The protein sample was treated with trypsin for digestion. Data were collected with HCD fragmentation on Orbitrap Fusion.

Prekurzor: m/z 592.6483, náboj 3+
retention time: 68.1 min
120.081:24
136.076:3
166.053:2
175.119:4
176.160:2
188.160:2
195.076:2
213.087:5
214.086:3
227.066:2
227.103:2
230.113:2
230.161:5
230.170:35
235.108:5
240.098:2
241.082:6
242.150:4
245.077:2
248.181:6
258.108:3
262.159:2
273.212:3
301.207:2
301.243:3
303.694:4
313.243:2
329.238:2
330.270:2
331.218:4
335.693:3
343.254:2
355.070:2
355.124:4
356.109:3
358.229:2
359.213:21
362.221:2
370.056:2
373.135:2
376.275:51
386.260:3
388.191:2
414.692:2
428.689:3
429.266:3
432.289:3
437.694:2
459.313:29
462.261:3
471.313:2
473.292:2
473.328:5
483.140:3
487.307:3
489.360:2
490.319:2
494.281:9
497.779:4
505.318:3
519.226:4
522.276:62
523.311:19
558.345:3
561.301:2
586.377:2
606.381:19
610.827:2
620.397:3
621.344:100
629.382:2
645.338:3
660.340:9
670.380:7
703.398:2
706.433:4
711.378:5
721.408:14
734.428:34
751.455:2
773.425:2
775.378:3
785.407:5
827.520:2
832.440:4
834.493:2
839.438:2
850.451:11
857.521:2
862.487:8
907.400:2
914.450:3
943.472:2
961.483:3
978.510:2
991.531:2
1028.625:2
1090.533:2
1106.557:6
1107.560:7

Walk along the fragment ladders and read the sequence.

Precursor m/z 592.6483 at 3+ works out to 1774.923 Da neutral mass.

Here is the y series, read from the C-terminus and starting from water plus a proton (19.018):
y1 376.275: +357.257 = K(+229.16)
y2 523.311: +147.036 = M(+15.99)
y3 670.380: +147.069 = F
y4 785.407: +115.027 = D
y5 914.450: +129.043 = E
Remainder from the last y ion to MH+: 861.48 = a gap, not read here

b ions in order from the N-terminus, measured from a proton (1.007):
b1 359.213: +358.206 = E with the terminal +229.16
b2 522.276: +163.063 = Y
b3 621.344: +99.068 = V
b4 734.428: +113.084 = L/I
b5 862.487: +128.059 = Q
b6 991.531: +129.044 = E
b7 1106.557: +115.026 = D
Last b -> MH+ - H2O (whole peptide): 651.36 = a gap, not read here

The peptide comes out as (tmt)-EYVIQEDFM(ox)K(tmt), calculated mass 1774.922 Da. The masses do not tell L from I, so that choice is not read from the ladders.

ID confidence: confident
Fragment annotation: 376.28 -> y1 | 523.31 -> y2 | 262.16 -> y2++ | 670.38 -> y3 | 335.69 -> y3++ | 785.41 -> y4 | 914.45 -> y5 | 359.21 -> b1 | 522.28 -> b2 | 621.34 -> b3 | 734.43 -> b4 | 862.49 -> b5 | 991.53 -> b6 | 1106.56 -> b7 | 459.31 -> y2-CH4SO | 230.16 -> y2-CH4SO++ | 606.38 -> y3-CH4SO | 303.69 -> y3-CH4SO++ | 721.41 -> y4-CH4SO | 850.45 -> y5-CH4SO | 978.51 -> y6-CH4SO | 331.22 -> a1 | 494.28 -> a2 | 706.43 -> a4 | 834.49 -> a5 | 227.07 -> internal ED-H2O | 230.11 -> internal QE-CO | 240.10 -> internal QE-H2O | 242.15 -> internal IQ | 245.08 -> internal ED | 258.11 -> internal QE | 355.12 -> internal QED-H2O | 373.14 -> internal QED | 120.08 -> immonium F | 136.08 -> immonium Y | 230.17 -> tag ion | 1107.56 -> b7 iso1